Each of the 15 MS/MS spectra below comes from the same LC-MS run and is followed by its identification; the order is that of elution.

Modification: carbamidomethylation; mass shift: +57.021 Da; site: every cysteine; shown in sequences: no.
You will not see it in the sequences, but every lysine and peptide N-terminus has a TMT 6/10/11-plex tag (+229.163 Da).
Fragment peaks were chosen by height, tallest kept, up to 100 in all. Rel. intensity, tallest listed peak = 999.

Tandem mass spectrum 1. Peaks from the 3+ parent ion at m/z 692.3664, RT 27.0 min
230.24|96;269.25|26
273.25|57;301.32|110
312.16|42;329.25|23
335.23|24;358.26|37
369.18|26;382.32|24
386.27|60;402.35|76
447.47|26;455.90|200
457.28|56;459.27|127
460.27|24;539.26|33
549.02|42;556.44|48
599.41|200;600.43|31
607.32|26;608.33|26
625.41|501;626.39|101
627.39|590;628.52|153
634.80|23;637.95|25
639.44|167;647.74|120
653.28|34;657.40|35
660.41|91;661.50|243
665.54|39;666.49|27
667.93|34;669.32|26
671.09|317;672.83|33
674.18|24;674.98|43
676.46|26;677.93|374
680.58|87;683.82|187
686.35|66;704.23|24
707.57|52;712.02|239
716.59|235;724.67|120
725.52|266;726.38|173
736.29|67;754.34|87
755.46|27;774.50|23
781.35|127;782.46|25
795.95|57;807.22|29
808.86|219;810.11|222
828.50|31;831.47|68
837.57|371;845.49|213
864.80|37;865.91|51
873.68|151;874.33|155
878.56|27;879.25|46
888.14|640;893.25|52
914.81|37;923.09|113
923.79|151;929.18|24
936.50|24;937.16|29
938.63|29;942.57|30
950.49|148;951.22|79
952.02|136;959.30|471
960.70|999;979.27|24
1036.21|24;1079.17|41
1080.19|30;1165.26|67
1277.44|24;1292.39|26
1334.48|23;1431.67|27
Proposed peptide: ATGPAPGPTGEREPAAGPGR
Match probability: 99%
PTMs: only the fixed ones | Chemical formula: C85[13C]4H144N27[15N]O29 | Protein match: Microtubule-associated protein 6 (MAP6, Q96JE9)
Annotated peaks: 230.24 b3++, 273.25 a1, 301.32 b1, 312.16 y3-NH3, 329.25 y3, 386.27 y4, 402.35 b2, 455.90 y9++, 457.28 y5, 459.27 b3, 460.27 b3 13C, 549.02 y11++, 556.44 b4, 599.41 y12++ or a5, 607.32 y7-H2O, 625.41 y7, 626.39 y7 13C, 627.39 b5, 628.52 b5 13C, 647.74 y13++, 661.50 b12++, 676.46 y14++, 724.67 y15++ or b6, 754.34 y8, 755.46 y8 13C, 774.50 b14++, 781.35 b7, 782.46 b7 13C, 808.86 y17++, 810.11 b15++, 837.57 y18++, 845.49 b16++, 874.33 b17++, 878.56 b8, 888.14 y19++, 951.22 b19++

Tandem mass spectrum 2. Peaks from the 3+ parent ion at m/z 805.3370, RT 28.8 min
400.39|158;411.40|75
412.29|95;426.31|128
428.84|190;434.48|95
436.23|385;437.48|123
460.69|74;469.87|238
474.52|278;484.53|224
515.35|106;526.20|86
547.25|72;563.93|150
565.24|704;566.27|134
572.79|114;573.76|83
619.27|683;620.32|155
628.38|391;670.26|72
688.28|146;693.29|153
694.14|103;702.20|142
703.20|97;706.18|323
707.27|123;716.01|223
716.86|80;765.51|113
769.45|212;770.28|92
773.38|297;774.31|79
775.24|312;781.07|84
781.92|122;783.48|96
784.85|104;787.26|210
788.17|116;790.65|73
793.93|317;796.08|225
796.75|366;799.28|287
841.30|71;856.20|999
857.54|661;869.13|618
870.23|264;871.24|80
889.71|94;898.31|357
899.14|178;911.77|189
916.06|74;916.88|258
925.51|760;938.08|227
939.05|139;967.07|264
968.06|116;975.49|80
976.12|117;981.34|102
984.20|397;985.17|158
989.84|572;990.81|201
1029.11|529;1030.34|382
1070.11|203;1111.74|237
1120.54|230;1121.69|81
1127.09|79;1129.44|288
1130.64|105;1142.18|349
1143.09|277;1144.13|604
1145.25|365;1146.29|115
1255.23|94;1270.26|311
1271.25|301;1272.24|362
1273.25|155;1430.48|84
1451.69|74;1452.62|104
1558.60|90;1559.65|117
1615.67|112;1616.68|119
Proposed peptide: NCDSYCLQCQGPHECTR
Match probability: 99%
PTMs: only the fixed ones | Chemical formula: C92[13C]4H149N30[15N]O34S4 | Protein match: Extracellular matrix organizing protein FRAS1 (FRAS1, Q86XX4)
Annotated peaks: 436.23 y3, 565.24 y4, 566.27 y4 13C, 572.79 y9++, 619.27 b3, 620.32 b3 13C, 693.29 y11++, 702.20 y5, 706.18 b4, 707.27 b4 13C, 773.38 y12++, 781.07 y6-H2O, 841.30 a5, 856.20 y7, 869.13 b5, 870.23 b5 13C, 898.31 y14++, 916.06 b13-H2O++, 925.51 b13++, 984.20 y8, 985.17 y8 13C, 989.84 b14++, 1029.11 b6, 1070.11 b15++, 1120.54 b16++, 1127.09 y9-NH3, 1142.18 b7, 1143.09 b7 13C, 1144.13 y9, 1145.25 y9 13C, 1270.26 b8, 1271.25 b8 13C, 1272.24 y10, 1273.25 y10 13C, 1430.48 b9, 1558.60 b10

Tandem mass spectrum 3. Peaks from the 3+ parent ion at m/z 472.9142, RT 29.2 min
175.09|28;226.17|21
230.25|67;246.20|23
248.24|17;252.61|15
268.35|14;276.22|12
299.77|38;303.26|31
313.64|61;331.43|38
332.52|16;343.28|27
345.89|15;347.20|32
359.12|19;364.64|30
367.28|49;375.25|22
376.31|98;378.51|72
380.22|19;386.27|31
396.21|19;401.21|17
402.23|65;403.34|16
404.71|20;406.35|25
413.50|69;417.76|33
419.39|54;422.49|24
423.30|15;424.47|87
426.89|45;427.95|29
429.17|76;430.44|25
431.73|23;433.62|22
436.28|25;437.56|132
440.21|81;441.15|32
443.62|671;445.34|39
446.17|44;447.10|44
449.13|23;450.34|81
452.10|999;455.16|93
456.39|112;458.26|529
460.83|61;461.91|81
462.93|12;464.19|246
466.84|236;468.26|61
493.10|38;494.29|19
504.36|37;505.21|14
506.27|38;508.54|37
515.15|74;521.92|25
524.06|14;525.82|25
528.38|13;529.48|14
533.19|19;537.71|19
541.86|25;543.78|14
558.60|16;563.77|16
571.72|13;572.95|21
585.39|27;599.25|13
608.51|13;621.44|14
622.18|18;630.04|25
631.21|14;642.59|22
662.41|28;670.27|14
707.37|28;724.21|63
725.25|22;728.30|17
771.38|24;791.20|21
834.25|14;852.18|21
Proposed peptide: HVCEM[Oxidation]LVQR
Match probability: 95%
PTMs: oxidation on M5 | Chemical formula: C56[13C]4H102N17[15N]O17S2 | Protein match: Growth factor receptor-bound protein 7 (GRB7, Q14451)
Annotated peaks: 175.09 y1, 303.26 y2, 367.28 b1, 402.23 y3, 403.34 y3 13C, 452.10 b5++, 662.41 y5

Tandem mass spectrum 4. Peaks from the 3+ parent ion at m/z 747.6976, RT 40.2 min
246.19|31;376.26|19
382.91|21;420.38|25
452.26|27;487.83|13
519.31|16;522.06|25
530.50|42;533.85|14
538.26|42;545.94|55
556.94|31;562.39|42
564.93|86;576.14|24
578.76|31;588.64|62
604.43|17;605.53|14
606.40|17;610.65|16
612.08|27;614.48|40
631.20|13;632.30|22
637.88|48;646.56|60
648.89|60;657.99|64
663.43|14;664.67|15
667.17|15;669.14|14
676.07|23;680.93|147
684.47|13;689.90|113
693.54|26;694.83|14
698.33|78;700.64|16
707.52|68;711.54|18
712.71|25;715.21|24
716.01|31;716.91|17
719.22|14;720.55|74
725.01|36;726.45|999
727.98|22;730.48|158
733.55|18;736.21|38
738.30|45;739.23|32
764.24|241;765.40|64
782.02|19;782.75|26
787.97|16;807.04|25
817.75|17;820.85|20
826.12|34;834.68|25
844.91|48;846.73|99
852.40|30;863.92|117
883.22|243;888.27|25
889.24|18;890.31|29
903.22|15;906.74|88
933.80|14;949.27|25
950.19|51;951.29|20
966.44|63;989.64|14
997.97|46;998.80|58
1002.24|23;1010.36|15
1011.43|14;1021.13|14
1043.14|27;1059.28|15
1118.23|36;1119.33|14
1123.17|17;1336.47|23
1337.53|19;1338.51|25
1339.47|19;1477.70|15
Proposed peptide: RPM[Oxidation]SGEYGPASVPEYEAR
Match probability: 99%
PTMs: oxidation on M3 | Chemical formula: C94[13C]4H150N25[15N]O32S | Protein match: Soluble lamin-associated protein of 75 kDa (FAM169A, Q9Y6X4)
Annotated peaks: 246.19 y2, 452.26 b6++, 538.26 y4, 680.93 b11-H2O++, 689.90 b11++, 730.48 b12-H2O++, 764.24 y6, 765.40 y6 13C, 852.40 b14++, 1338.51 y12, 1339.47 y12 13C

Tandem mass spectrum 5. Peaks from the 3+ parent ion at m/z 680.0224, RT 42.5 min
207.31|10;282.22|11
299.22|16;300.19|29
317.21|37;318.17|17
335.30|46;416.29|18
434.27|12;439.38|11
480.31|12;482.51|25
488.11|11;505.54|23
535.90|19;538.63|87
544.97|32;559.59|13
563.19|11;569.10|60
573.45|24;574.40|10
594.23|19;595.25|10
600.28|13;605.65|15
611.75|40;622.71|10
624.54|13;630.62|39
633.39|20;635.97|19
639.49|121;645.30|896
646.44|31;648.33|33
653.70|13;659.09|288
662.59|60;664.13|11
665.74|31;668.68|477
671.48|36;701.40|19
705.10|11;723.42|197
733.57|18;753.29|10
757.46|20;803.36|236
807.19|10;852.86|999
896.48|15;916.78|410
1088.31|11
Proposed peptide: ETIQQEKECVQTS
Match probability: 99%
PTMs: only the fixed ones | Chemical formula: C79[13C]8H146N20[15N]2O31S | Protein match: Thymosin beta-15A (TMSB15A, P0CG34)
Annotated peaks: 317.21 y3-H2O, 335.30 y3, 573.45 b3, 574.40 b3 13C, 723.42 y6, 803.36 b9++, 852.86 b10++, 916.78 b11++

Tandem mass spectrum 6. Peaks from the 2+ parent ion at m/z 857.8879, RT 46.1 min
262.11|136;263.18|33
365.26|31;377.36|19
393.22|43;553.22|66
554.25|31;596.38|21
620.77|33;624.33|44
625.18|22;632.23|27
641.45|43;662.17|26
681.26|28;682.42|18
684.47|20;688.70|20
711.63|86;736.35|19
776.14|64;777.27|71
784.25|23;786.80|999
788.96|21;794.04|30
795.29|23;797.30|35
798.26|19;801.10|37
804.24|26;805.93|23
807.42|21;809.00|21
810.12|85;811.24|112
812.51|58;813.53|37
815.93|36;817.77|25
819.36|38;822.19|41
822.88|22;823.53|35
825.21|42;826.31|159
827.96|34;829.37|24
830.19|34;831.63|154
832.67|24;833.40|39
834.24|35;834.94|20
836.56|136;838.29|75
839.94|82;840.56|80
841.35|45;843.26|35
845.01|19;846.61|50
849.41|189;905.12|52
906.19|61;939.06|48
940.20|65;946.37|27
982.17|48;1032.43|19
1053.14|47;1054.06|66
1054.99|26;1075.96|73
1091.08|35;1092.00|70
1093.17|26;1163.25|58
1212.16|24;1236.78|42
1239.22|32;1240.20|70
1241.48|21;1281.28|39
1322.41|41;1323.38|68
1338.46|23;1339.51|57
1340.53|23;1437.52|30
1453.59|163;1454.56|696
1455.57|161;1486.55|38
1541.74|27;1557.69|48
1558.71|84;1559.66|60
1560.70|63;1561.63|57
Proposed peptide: YCAGEENWVDSR
Match probability: 90%
PTMs: only the fixed ones | Chemical formula: C70[13C]4H108N19[15N]O25S | Protein match: Phospholipid-transporting ATPase IH (ATP11A, P98196)
Annotated peaks: 262.11 y2, 365.26 a1, 393.22 b1, 553.22 b2, 554.25 b2 13C, 624.33 b3, 625.18 b3 13C, 681.26 b4, 1322.41 y11, 1338.46 b9, 1453.59 b10

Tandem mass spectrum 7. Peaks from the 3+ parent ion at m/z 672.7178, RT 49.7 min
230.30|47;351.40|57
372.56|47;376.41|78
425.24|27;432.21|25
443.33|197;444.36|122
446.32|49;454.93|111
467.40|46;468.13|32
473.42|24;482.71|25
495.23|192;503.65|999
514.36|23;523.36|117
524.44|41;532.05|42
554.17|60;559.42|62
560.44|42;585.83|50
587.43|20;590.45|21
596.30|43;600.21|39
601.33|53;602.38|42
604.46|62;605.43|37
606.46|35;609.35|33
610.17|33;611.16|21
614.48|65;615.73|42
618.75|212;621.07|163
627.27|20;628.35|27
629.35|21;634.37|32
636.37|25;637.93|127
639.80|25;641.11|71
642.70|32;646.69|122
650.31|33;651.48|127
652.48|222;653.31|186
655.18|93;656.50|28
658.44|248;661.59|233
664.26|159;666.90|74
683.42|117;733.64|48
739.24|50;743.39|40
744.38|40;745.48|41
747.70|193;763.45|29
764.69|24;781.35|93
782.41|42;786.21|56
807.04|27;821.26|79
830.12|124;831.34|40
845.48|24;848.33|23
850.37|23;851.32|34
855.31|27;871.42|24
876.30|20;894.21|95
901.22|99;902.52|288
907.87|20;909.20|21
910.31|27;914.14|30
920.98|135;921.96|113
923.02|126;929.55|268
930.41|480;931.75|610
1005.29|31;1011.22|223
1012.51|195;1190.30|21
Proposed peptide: KRFDTEEEFK
Match probability: 99%
PTMs: only the fixed ones | Chemical formula: C83[13C]12H149N18[15N]3O26 | Protein match: Arginine--tRNA ligase, cytoplasmic (RARS1, P54136)
Annotated peaks: 376.41 y1, 503.65 b4++, 523.36 y2, 524.44 y2 13C, 559.42 a1, 587.43 b1, 618.75 b6++, 652.48 y3, 743.39 b2, 747.70 b8++, 763.45 y4-H2O, 781.35 y4, 782.41 y4 13C

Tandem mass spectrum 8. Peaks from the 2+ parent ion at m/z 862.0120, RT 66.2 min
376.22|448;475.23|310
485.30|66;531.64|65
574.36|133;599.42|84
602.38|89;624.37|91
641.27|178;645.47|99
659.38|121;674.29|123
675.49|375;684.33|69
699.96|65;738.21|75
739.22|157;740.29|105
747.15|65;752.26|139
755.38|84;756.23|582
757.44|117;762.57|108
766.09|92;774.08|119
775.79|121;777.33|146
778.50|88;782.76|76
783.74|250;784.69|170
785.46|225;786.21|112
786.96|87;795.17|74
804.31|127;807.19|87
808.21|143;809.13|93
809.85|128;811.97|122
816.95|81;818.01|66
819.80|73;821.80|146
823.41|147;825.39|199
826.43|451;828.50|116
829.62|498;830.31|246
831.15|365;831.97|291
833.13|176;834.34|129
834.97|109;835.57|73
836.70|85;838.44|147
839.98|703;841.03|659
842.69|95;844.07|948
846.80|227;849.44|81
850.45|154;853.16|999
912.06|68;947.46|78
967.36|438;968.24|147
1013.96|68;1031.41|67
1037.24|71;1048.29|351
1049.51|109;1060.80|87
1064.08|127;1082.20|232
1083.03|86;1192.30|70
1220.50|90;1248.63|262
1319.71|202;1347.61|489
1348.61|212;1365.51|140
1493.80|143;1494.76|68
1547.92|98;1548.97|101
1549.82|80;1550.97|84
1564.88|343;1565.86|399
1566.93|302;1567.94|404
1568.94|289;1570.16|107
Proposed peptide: AALRDYETVVK
Match probability: 99%
PTMs: only the fixed ones | Chemical formula: C72[13C]8H133N17[15N]2O22 | Protein match: Serine/threonine-protein phosphatase 5 (PPP5C, P53041)
Annotated peaks: 376.22 y1, 475.23 y2, 485.30 b3, 574.36 y3, 624.37 b4-NH3, 641.27 b4, 675.49 y4, 738.21 b5-H2O, 739.22 b5-NH3, 756.23 b5, 804.31 y5, 853.16 prec-H2O++, 967.36 y6, 968.24 y6 13C, 1031.41 b7-NH3, 1048.29 b7, 1248.63 b9, 1347.61 b10, 1348.61 b10 13C

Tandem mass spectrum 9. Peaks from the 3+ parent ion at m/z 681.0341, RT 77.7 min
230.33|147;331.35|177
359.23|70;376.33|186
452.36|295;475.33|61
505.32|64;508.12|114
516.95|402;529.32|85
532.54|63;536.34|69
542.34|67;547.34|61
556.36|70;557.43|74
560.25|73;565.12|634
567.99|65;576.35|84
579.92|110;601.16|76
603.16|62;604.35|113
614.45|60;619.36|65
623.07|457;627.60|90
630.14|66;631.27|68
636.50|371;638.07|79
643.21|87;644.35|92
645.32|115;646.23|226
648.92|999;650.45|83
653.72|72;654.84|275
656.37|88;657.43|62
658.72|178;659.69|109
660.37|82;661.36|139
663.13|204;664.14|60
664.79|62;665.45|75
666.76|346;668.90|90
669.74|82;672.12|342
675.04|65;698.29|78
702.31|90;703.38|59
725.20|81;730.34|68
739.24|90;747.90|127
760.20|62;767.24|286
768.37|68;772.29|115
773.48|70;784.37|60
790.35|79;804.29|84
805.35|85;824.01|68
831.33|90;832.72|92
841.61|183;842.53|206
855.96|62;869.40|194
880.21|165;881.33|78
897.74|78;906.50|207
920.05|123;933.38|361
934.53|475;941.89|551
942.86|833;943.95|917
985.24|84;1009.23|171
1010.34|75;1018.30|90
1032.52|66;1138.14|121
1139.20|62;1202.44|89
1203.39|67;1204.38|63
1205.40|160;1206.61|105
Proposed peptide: ESTGYLEELEKER
Match probability: 99%
PTMs: only the fixed ones | Chemical formula: C83[13C]8H147N19[15N]2O31 | Protein match: Adenomatous polyposis coli protein (APC, P25054)
Annotated peaks: 331.35 y3++ or a1, 359.23 b1, 452.36 y5++, 505.32 b7++, 516.95 y6++, 529.32 b3-H2O, 547.34 b3, 576.35 a4, 604.35 b4, 638.07 y8++, 644.35 y3-NH3, 661.36 y3, 747.90 y10++, 767.24 b5, 768.37 b5 13C, 790.35 y4, 869.40 b11++, 1032.52 y6

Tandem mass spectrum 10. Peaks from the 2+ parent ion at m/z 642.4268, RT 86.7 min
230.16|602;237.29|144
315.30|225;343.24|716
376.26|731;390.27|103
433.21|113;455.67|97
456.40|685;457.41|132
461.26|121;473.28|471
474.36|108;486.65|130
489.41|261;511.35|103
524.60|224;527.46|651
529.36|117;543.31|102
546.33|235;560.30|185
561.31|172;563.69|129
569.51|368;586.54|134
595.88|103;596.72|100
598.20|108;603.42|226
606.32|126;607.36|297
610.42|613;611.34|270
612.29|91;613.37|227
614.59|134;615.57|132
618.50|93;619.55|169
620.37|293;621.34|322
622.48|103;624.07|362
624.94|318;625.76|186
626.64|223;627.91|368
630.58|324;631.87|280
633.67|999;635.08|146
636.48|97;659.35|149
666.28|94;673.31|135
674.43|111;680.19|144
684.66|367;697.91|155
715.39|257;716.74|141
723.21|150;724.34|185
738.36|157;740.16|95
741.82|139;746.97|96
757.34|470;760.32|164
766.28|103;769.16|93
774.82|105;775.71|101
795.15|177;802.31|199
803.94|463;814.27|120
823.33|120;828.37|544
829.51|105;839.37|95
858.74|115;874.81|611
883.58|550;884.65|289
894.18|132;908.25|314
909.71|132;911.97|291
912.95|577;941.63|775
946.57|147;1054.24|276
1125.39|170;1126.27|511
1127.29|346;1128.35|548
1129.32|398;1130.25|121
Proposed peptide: LIANPGLK
Match probability: 95%
PTMs: only the fixed ones | Chemical formula: C54[13C]8H108N12[15N]2O14 | Protein match: VWFA and cache domain-containing protein 1 (CACHD1, Q5VU97)
Annotated peaks: 315.30 a1, 343.24 b1, 376.26 y1, 456.40 b2, 457.41 b2 13C, 489.41 y2, 527.46 b3, 529.36 y3-NH3, 546.33 y3, 633.67 prec-H2O++, 738.36 b5, 757.34 y5, 828.37 y6, 829.51 y6 13C, 941.63 y7

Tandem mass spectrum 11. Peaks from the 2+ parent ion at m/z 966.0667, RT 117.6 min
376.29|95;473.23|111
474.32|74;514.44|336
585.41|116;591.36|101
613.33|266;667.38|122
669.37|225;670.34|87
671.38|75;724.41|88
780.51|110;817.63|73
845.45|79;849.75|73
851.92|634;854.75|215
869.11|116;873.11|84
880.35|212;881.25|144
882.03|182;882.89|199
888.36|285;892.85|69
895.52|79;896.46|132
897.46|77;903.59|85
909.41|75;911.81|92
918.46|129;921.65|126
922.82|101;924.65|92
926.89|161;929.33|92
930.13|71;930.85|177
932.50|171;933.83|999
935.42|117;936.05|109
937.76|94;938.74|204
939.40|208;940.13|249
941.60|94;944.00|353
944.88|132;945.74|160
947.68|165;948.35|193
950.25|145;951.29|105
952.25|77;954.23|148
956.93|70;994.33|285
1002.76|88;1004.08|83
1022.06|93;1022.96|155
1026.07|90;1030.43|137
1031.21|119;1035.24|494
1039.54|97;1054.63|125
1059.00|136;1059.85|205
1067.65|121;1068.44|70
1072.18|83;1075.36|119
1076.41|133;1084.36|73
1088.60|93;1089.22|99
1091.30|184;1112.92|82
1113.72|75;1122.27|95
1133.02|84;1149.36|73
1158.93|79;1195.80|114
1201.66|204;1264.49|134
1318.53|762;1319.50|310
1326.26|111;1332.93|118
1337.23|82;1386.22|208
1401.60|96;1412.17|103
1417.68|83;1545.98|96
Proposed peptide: GVQVPVSPGTIPQPVAR
Match probability: 99%
PTMs: only the fixed ones | Chemical formula: C84[13C]4H148N23[15N]O24 | Protein match: Protein Jade-1 (JADE1, Q6IE81)
Annotated peaks: 514.44 b3, 585.41 a4, 613.33 b4, 667.38 y6, 780.51 y7, 896.46 b7, 897.46 b7 13C, 956.93 prec-H2O++, 1035.24 y10, 1318.53 y13, 1319.50 y13 13C, 1417.68 y14, 1545.98 y15

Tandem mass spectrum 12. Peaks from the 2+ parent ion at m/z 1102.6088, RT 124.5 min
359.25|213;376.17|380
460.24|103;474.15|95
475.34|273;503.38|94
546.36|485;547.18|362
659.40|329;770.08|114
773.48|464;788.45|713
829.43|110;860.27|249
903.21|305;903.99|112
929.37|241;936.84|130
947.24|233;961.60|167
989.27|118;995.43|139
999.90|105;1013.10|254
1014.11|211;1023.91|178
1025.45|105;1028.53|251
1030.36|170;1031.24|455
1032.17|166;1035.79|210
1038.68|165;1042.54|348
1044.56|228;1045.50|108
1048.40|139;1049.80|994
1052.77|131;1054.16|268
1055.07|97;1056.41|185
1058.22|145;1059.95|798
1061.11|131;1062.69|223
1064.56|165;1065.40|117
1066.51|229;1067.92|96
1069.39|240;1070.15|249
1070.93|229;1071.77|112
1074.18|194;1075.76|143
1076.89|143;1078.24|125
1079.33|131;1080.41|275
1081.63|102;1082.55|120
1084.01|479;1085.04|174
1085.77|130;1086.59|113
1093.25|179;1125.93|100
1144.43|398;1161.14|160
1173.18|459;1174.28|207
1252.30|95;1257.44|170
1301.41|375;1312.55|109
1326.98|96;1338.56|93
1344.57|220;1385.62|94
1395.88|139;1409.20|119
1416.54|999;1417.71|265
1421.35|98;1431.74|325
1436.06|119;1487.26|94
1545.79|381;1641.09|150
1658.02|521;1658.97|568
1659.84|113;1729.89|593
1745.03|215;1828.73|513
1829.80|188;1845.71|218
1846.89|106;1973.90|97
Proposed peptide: ETSPESSLIQDEIAVK
Match probability: 99%
PTMs: only the fixed ones | Chemical formula: C90[13C]8H164N20[15N]2O34 | Protein match: Microtubule-associated protein 2 (MAP2, P11137)
Annotated peaks: 359.25 b1 or y1-NH3, 376.17 y1, 460.24 b2, 475.34 y2, 546.36 y3, 659.40 y4, 773.48 b5, 788.45 y5, 829.43 y13++, 860.27 b6, 903.21 y6, 929.37 b7-H2O, 947.24 b7, 1031.24 y7, 1032.17 y7 13C, 1042.54 b8-H2O, 1144.43 y8, 1257.44 y9, 1301.41 b10, 1344.57 y10, 1416.54 b11, 1417.71 b11 13C, 1431.74 y11, 1545.79 b12, 1658.02 y13, 1658.97 y13 13C, 1729.89 b14, 1745.03 y14, 1828.73 b15, 1829.80 b15 13C, 1845.71 y15, 1846.89 y15 13C

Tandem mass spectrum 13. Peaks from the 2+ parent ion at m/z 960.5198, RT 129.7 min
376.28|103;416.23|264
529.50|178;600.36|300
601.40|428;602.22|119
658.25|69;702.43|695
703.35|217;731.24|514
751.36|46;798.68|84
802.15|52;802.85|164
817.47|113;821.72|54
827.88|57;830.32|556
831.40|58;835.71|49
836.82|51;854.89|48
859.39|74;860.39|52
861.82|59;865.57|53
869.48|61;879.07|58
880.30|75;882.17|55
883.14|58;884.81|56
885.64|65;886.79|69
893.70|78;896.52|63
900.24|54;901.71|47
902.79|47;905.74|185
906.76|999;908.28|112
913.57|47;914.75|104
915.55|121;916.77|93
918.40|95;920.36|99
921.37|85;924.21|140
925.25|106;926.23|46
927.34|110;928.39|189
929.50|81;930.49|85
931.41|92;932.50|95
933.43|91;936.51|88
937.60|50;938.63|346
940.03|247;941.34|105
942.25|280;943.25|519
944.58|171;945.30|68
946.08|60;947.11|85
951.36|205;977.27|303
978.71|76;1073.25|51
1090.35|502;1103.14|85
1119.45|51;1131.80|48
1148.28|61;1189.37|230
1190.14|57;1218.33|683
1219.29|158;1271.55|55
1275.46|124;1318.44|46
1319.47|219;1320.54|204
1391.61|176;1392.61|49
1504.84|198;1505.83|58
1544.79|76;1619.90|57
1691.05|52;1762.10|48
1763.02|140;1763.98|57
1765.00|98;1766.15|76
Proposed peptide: ADIAMVICDTPQK
Match probability: 99%
PTMs: only the fixed ones | Chemical formula: C77[13C]8H144N18[15N]2O25S2 | Protein match: Long-chain-fatty-acid--CoA ligase 5 (ACSL5, Q9ULC5)
Annotated peaks: 376.28 y1, 416.23 b2, 600.36 b4, 601.40 y3, 602.22 y3 13C, 702.43 y4, 731.24 b5, 817.47 y5, 830.32 b6, 831.40 b6 13C, 943.25 b7, 951.36 prec-H2O++, 977.27 y6, 1090.35 y7, 1189.37 y8, 1218.33 b9, 1219.29 b9 13C, 1319.47 b10, 1391.61 y10, 1392.61 y10 13C, 1504.84 y11, 1505.83 y11 13C, 1544.79 b12

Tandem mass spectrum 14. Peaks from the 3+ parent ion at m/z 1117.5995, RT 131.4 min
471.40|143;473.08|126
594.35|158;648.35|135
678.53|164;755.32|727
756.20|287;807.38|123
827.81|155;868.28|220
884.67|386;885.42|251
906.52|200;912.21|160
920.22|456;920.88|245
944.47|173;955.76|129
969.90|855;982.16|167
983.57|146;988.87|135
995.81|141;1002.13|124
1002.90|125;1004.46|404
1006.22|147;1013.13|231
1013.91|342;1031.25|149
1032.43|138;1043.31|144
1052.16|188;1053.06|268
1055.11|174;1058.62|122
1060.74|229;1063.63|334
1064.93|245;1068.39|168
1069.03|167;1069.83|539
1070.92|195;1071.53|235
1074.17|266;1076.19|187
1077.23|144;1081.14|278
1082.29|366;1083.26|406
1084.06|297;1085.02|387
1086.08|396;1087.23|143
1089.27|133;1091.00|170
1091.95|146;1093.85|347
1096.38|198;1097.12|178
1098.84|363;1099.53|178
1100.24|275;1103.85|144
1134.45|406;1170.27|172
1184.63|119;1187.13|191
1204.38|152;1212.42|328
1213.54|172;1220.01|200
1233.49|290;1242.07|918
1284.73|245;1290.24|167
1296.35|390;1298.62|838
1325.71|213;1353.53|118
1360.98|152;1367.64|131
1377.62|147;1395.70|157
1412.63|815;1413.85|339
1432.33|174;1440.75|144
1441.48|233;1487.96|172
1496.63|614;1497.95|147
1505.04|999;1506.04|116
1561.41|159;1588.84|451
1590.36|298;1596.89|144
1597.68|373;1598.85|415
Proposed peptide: IQCQGGASRPVIGTNAVSIETNIPLQQGGR
Match probability: 99%
PTMs: only the fixed ones | Chemical formula: C138[13C]4H241N44[15N]O46S | Protein match: Disintegrin and metalloproteinase domain-containing protein 12 (ADAM12, O43184)
Annotated peaks: 594.35 b9++, 755.32 y7, 756.20 y7 13C, 827.81 b14++, 868.28 y8, 884.67 b15++, 920.22 b16++, 944.47 b7, 969.90 b17++, 1013.91 b18++, 1031.25 b8, 1069.83 b19++, 1082.29 y21++, 1134.45 b20++, 1204.38 y23++, 1212.42 y11, 1213.54 y11 13C, 1242.07 b22++, 1284.73 b10, 1296.35 y26++, 1298.62 b23++, 1325.71 y12, 1360.98 y27++, 1412.63 y13, 1440.75 y28++, 1496.63 b12, 1505.04 y29++, 1588.84 b29++

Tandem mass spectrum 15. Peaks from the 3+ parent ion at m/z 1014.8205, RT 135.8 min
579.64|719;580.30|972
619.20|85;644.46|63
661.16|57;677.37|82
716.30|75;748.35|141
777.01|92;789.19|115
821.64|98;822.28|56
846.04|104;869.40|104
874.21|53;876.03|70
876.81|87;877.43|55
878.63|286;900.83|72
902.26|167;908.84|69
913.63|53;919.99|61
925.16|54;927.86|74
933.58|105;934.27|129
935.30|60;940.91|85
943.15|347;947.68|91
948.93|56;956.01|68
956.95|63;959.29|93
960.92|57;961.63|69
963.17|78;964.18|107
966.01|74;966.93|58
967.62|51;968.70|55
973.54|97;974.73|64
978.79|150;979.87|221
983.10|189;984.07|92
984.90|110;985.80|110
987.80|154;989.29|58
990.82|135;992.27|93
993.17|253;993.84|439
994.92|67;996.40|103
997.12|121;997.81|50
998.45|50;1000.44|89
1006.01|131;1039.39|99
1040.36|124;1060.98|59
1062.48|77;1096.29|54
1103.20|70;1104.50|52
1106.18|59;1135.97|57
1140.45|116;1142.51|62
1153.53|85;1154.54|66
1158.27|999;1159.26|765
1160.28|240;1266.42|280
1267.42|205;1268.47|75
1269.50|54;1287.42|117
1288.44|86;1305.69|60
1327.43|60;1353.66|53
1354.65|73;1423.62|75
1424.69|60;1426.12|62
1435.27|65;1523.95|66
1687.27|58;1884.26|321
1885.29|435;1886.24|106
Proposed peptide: LSETESYNLSCELEPPSESASNTLR
Match probability: 99%
PTMs: only the fixed ones | Chemical formula: C124[13C]4H205N32[15N]O50S | Protein match: Ral guanine nucleotide dissociation stimulator (RALGDS, Q12967)
Annotated peaks: 579.64 y11++, 661.16 y6, 677.37 b10++, 748.35 y7, 789.19 b5, 821.64 b12++, 869.40 b13-H2O++, 877.43 y8, 878.63 b13++, 943.15 b14++, 964.18 y9, 993.84 y18-NH3++ or y18-H2O++, 1039.39 b7, 1040.36 b16++, 1140.45 y11-H2O, 1153.53 b8, 1154.54 b8 13C, 1158.27 y11, 1159.26 y11 13C, 1266.42 b9, 1267.42 b9 13C, 1287.42 y12, 1288.44 y12 13C, 1327.43 b22++, 1353.66 b10

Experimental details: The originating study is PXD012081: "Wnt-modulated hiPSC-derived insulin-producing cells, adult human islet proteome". In terms of species, the sample is from Homo sapiens. Recorded for this sample: run type: fraction series; material: hiPSC-derived pancreatic endocrine cells and adult pancreatic islets (mixed in TMT pool); extract: basic pH reversed-phase peptide fraction. The proteins underwent trypsin digestion. The measurements used Orbitrap Fusion as the mass spectrometer and CID for fragmentation. Expect fragment mass errors of up to 0.5 m/z.